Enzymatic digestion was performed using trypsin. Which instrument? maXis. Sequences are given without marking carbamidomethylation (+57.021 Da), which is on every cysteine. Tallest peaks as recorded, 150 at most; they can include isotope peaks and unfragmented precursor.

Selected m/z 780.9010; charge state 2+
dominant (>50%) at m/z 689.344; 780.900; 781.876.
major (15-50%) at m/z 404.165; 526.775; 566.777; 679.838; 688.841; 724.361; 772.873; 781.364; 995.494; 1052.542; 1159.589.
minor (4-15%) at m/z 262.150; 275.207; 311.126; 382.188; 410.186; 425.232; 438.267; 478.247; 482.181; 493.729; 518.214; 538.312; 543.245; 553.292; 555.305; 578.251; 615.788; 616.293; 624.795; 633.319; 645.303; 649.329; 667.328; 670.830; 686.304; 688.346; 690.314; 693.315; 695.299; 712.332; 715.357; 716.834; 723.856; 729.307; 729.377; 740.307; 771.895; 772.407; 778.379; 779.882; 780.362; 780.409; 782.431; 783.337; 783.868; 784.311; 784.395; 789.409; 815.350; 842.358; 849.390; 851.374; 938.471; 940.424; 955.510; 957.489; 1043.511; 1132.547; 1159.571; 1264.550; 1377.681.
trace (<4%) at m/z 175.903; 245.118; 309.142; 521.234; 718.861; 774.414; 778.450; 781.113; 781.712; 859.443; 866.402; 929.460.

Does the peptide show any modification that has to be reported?
Negative.

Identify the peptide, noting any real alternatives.
IAPFHGTFHDYKK
Posterior probability: 0.99

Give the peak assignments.
275.207 is y2; 438.267 is y3; 553.292 is y4; 938.471 is y7; 995.494 is y8; 1132.547 is y9; 566.777 is y9^2+; 688.841 is y11^2+; 724.361 is y12^2+; 679.838 is y11-H2O^2+; 715.357 is y12-H2O^2+; 771.895 is prec-H2O^2+; 780.900 is prec^2+; 382.188 is PFH internal; 689.344 is y11^2+ isotope

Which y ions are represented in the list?
y2, y3, y4, y7, y8, y9, y11 and y12.